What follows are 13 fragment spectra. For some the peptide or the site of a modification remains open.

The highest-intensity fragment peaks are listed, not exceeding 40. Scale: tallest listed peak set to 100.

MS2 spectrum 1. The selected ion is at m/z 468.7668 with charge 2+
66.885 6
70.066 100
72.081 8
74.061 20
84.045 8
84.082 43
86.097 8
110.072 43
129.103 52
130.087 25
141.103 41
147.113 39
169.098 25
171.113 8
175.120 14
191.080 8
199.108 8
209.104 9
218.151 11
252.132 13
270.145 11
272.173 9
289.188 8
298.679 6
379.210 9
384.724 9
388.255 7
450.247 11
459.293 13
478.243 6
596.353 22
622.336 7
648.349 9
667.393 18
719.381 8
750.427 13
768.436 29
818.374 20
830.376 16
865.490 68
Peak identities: y1 (147.113), y2 (218.151), y3 (289.188), y4 (388.255), y5 (459.293), y6 (596.353), y6^2 (298.679), y7 (667.393), y8 (768.436), y8^2 (384.724), y9 (865.490), b2 (169.098), b3 (270.145), b5 (478.243), b7 (648.349), b8 (719.381), y1-H2O (129.103), y1-NH3 (130.087), y8-H2O (750.427), b3-H2O (252.132), a2 (141.103), a5 (450.247), AV internal (171.113), PT internal (199.108), AH internal (209.104), AHAV internal (379.210), Imm-P (70.066), Imm-V (72.081), Imm-T (74.061), Imm-K-NH3 (84.082), Imm-H (110.072)
Proposed peptides:
1. APTAHAVAAK - 99%
Calculated mass: 935.5189 Da
Explained intensity: 88%
Source protein: Uncharacterized protein (SRIMR7_17655, A0ABY3Z396)

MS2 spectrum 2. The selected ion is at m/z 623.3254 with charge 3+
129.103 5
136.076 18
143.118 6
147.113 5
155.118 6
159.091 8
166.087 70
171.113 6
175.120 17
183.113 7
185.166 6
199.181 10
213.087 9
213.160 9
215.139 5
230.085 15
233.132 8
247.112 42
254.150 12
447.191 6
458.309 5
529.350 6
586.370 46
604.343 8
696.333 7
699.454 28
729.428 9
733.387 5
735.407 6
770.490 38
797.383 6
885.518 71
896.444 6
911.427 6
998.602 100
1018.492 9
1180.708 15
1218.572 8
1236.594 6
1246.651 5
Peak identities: y1 (147.113), y6 (696.333), y7 (797.383), y8 (911.427), y11 (1236.594), y1-H2O (129.103), y11-H2O (1218.572), b3-H2O (254.150), Imm-Y (136.076)
Proposed peptides:
1. ATVLVFPDLNTGNNTYK picked at isotope +1 - 90%
Calculated mass: 1865.9523 Da
Explained intensity: 11%
Source protein: Phosphate acetyltransferase (pta, A0ABY3YY03)

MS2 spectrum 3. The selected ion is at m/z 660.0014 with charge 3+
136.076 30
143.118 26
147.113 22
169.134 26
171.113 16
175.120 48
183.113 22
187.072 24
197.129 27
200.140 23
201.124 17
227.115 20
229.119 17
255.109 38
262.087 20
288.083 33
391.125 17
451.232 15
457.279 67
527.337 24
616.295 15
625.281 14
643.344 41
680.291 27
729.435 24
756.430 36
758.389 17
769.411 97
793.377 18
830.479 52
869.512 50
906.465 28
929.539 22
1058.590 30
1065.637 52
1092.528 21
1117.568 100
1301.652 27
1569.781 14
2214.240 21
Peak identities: y1 (147.113), y7 (769.411), y8 (906.465), y10 (1117.568), b2 (229.119), a2 (201.124), N[+0.9840]GD internal (288.083)
Proposed peptides:
1. IN[+0.9840]GDVTFLPNHPPEEAVK - 90%
Calculated mass: 1976.9844 Da
Explained intensity: 25%
Source protein: Uncharacterized protein (SRIMR7_26325, A0ABY3Z5W0)

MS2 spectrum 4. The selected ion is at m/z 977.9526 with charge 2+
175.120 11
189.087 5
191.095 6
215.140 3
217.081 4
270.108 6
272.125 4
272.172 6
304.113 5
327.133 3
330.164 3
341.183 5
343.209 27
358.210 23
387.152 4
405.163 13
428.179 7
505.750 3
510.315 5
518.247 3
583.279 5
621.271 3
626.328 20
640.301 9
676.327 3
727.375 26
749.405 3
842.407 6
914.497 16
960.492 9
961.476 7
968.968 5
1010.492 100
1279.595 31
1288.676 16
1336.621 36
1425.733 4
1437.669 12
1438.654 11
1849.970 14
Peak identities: y1 (175.120), y2 (272.172), y3 (343.209), y6 (626.328), y7 (727.375), y8 (842.407), y10 (1010.492), y10^2 (505.750), y13 (1279.595), y13^2 (640.301), y14 (1336.621), y15 (1437.669), b2 (189.087), b4 (405.163), b5 (518.247), b3-H2O (272.125), b4-H2O (387.152), LT internal (215.140), TD internal (217.081), PGD internal (270.108), STD internal (304.113), GPGD internal (327.133), TDL internal (330.164)
Proposed peptides:
1. TSTDLTGPGDPADTPADAPR - 99%
Calculated mass: 1953.8916 Da
Explained intensity: 70%
Source protein: peptidyl-tRNA hydrolase (SRIMR7_08650, A0ABY3YW45)

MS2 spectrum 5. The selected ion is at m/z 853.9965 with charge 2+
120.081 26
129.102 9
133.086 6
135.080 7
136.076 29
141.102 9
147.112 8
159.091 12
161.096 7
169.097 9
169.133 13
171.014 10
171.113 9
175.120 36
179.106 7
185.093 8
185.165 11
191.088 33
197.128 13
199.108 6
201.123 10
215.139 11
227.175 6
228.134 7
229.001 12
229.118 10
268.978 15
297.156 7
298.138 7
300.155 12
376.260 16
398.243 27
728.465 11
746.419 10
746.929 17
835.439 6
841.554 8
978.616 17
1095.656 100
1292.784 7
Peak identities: y1 (175.120), y6 (728.465), y7 (841.554), y8 (978.616), y12^2 (746.419), b2 (215.139), b2-H2O (197.128), TPT internal (300.155), Imm-W (159.091)
Proposed peptides:
1. LTPTEWHLLEVLVR picked at isotope +1 - 75%

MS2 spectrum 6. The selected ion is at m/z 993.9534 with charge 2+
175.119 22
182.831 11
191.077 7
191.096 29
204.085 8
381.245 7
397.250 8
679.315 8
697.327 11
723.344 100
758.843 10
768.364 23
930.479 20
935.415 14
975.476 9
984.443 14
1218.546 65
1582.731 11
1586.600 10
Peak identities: y1 (175.119), y7 (723.344), y9 (935.415), y12 (1218.546), b8 (697.327), b9 (768.364), b8-H2O (679.315), prec-H2O^2 (984.443)
Proposed peptides:
1. GTGSHSGIAPGEPDPSGSGYR picked at isotope +1 - 90%
Calculated mass: 1984.8875 Da
Explained intensity: 66%
Source protein: Large membrane protein (SRIMR7_30230, A0ABY3Z818)

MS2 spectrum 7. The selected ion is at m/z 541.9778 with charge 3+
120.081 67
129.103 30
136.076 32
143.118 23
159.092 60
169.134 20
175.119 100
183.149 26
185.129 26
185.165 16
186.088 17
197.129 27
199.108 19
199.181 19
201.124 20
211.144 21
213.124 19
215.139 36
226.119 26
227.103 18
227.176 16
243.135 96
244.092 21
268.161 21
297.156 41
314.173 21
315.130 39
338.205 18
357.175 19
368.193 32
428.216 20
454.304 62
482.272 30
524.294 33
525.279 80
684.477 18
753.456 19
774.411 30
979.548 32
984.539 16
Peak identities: y4 (454.304), y7 (753.456), y9 (979.548), y1-H2O (129.103), Imm-F (120.081)
Proposed peptides:
1. VFGGGIIPEADIPPLK picked at isotope +1 - 60%

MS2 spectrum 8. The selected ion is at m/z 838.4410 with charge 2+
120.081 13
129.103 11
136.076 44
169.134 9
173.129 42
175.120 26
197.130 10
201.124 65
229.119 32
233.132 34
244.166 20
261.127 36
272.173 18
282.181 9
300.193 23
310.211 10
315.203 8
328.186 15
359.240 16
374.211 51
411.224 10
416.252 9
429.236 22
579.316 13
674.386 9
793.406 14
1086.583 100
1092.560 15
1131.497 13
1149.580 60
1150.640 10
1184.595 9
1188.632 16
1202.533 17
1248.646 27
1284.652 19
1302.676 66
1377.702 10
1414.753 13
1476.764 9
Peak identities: y1 (175.120), y3 (359.240), y6 (674.386), y10 (1086.583), y13 (1414.753), b2 (261.127), b3 (374.211), y12-NH3 (1284.652), b2-CH4SO (197.130), b3-CH4SO (310.211), b11-NH3 (1184.595), a2 (233.132), VVT-H2O internal (282.181), VVT internal (300.193)
Proposed peptides:
1. M[+15.9949]LINTPESVVTDALR picked at isotope +1 - 80%

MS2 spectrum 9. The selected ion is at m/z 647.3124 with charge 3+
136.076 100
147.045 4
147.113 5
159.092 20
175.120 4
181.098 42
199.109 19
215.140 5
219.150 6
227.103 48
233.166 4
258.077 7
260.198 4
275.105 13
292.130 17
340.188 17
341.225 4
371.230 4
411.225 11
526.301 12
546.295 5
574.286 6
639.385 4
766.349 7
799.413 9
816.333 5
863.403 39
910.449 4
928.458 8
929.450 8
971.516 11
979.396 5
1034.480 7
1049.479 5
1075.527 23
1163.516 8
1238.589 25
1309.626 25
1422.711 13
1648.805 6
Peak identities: y1 (147.113), y2 (260.198), y4 (526.301), y5 (639.385), y6 (799.413), y7 (928.458), y8 (1075.527), y9 (1238.589), y10 (1309.626), y11 (1422.711), y13 (1648.805), b2 (292.130), y3-H2O (371.230), y7-H2O (910.449), b2-NH3 (275.105), PE-CO internal (199.109), PE internal (227.103), PEI internal (340.188), PEIA internal (411.225), PEIAY internal (574.286), Imm-Y (136.076)
Proposed peptides:
1. YQPEIAYFEC[+57.0215]LHELK - 99%
Calculated mass: 1938.9186 Da
Explained intensity: 66%
Source protein: Ketol-acid reductoisomerase (NADP(+)) (ilvC, A0ABY3YYL1)

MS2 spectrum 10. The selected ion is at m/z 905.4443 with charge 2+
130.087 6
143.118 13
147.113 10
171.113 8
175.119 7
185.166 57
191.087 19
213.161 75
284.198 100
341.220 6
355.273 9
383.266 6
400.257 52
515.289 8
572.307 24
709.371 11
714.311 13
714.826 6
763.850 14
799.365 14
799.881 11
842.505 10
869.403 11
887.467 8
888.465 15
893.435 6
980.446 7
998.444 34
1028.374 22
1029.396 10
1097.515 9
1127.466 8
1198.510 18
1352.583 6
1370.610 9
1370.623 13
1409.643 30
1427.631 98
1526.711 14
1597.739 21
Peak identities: y1 (147.113), y4 (400.257), y5 (515.289), y6 (572.307), y7 (709.371), y8 (869.403), y9 (998.444), y10 (1097.515), y13 (1370.610), y14 (1427.631), y14^2 (714.311), y15 (1526.711), y15^2 (763.850), y16 (1597.739), y16^2 (799.365), b2 (213.161), b3 (284.198), b4 (383.266), y1-NH3 (130.087), y9-H2O (980.446), y13-H2O (1352.583), y14-H2O (1409.643), a2 (185.166), a4 (355.273), AV-CO internal (143.118), AV internal (171.113), IAVG internal (341.220)
Proposed peptides:
1. VIAVGGDTVEC[+57.0215]HGN[+0.9840]GPVK - 98%
Calculated mass: 1808.8727 Da
Explained intensity: 81%
Source protein: Signal peptidase I (lepB1, A0ABY3YYB4)

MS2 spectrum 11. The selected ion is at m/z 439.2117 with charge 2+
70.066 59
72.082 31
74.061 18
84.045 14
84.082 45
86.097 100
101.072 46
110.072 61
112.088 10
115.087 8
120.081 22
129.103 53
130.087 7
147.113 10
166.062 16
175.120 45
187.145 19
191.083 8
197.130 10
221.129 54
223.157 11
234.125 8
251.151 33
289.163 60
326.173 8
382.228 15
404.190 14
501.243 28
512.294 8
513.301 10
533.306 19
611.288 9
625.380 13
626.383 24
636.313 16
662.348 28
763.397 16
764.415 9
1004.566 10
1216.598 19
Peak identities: y1 (175.120), y2 (289.163), y3 (404.190), y4 (501.243), a1 (74.061), a2 (221.129), Imm-P (70.066), Imm-Q-NH3 (84.045), Imm-Q (101.072), Imm-R-NH3 (112.088), Imm-F (120.081)
Proposed peptides:
1. TFQPN[+0.9840]NR - 95%
Calculated mass: 876.4090 Da
Explained intensity: 37%
Source protein: Large ribosomal subunit protein bL34 (rpmH, A0ABY3Z346)

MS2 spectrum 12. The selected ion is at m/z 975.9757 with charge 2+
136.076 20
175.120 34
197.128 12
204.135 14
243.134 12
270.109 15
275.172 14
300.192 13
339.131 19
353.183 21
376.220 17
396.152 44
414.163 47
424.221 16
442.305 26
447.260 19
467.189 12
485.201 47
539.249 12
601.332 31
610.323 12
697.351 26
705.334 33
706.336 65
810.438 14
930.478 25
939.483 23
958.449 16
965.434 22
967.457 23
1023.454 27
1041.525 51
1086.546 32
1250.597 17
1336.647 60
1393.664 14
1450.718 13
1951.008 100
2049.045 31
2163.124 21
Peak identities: y2 (204.135), y3 (275.172), y4 (376.220), y5 (447.260), y6 (610.323), y7 (697.351), y8 (810.438), y9 (939.483), y10 (1086.546), y12 (1336.647), b2-NH3 (270.109), b4-NH3 (414.163), b5-NH3 (485.201), prec-NH3^2 (967.457), Imm-Y (136.076)
Proposed peptides:
1. [+57.0215]-QTSGAISYFELSYATAGK - 60%

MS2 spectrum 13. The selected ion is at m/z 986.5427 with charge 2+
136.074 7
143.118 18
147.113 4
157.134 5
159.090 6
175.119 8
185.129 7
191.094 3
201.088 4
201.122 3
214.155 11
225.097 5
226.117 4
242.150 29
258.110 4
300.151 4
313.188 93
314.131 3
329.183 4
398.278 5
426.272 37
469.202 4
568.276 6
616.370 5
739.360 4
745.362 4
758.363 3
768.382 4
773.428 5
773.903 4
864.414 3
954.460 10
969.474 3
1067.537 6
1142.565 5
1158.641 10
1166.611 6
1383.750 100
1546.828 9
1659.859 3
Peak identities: y1 (147.113), y6 (616.370), y12 (1158.641), y14 (1383.750), b2 (242.150), b3 (313.188), b4 (426.272), y2-NH3 (201.122), a1 (143.118), a2 (214.155), a4 (398.278), AL-CO internal (157.134), AL internal (185.129), PQ internal (226.117), PQGGE internal (469.202), PQGGEV internal (568.276), Imm-Y (136.074)
Proposed peptides:
1. [+57.0215]-LAALYPQGGEVTVADLVAK - 40%

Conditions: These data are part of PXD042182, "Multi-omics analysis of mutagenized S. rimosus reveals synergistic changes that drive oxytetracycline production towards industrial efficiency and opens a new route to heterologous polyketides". The sample was sourced from Streptomyces rimosus subsp. rimosus. Enzymatic digestion was performed using trypsin. These spectra were measured on Q Exactive HF. The software merged each recognised isotope cluster into one peak at charge 1.